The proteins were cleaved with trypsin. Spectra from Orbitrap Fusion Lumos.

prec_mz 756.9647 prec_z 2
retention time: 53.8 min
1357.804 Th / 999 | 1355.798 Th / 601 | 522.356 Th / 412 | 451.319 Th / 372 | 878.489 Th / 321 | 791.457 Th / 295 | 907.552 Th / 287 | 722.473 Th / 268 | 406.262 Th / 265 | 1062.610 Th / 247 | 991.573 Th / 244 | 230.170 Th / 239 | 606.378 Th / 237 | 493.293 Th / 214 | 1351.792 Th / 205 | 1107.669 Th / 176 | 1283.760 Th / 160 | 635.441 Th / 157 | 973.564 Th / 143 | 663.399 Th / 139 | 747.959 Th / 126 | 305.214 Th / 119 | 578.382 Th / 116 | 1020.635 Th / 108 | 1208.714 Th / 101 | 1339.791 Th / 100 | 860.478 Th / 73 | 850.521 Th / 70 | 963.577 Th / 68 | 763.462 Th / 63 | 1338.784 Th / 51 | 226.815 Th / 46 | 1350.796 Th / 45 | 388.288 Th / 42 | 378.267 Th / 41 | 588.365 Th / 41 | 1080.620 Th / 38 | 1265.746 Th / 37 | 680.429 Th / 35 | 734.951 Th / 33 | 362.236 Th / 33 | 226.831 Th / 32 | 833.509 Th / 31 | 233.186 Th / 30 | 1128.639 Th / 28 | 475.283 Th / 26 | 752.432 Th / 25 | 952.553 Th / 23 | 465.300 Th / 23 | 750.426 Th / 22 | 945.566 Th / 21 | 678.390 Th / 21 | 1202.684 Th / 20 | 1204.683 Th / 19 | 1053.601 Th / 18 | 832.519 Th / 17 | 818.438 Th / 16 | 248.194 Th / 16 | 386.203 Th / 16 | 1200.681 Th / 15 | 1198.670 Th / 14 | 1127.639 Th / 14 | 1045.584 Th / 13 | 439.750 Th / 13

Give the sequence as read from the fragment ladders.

The 2+ precursor at m/z 756.9647 corresponds to a neutral mass of 1511.915 Da.

y-ion series, C-terminus onward, starting at 19.018 (water plus a proton):
y1 451.319: +432.301 = K(+304.21)
y2 522.356: +71.037 = A
y3 635.441: +113.085 = L/I
y4 722.473: +87.032 = S
y6 907.552: +185.079 = tentatively A + N, or G + Q, order unknown
y7 1020.635: +113.083 = L/I
y8 1107.669: +87.034 = S
From the final y ion to the whole peptide (MH+): 405.25 = T with the terminal +304.21

Here is the b series, read from the N-terminus and starting from a proton (1.007):
b1 406.262: +405.255 = T with the terminal +304.21
b2 493.293: +87.031 = S
b3 606.378: +113.085 = L/I
b4 663.399: +57.021 = G
b5 791.457: +128.058 = Q
b6 878.489: +87.032 = S
b7 991.573: +113.084 = L/I
b8 1062.610: +71.037 = A
Remaining mass between the last b ion and MH+ - H2O: 432.30 = K(+304.21)

The matching sequence is (tmtpro)-TSLGQSIAK(tmtpro), which has a calculated mass of 1511.917 Da. The ladders do not distinguish L from I.

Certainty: 99%
Peak labels: 305.214 is intact tag; 378.267 is a(1); 386.203 is int(SLGQ); 406.262 is b(1); 451.319 is y(1); 465.300 is a(2); 475.283 is b(2)-H2O; 493.293 is b(2); 522.356 is y(2); 578.382 is a(3); 588.365 is b(3)-H2O; 606.378 is b(3); 635.441 is y(3); 663.399 is b(4); 722.473 is y(4); 747.959 is precursor-H2O++; 763.462 is a(5); 791.457 is b(5); 832.519 is y(5)-H2O; 833.509 is y(5)-NH3; 860.478 is b(6)-H2O; 878.489 is b(6); 907.552 is y(6); 963.577 is a(7); 973.564 is b(7)-H2O; 991.573 is b(7); 1020.635 is y(7); 1045.584 is b(8)-NH3; 1062.610 is b(8); 1107.669 is y(8)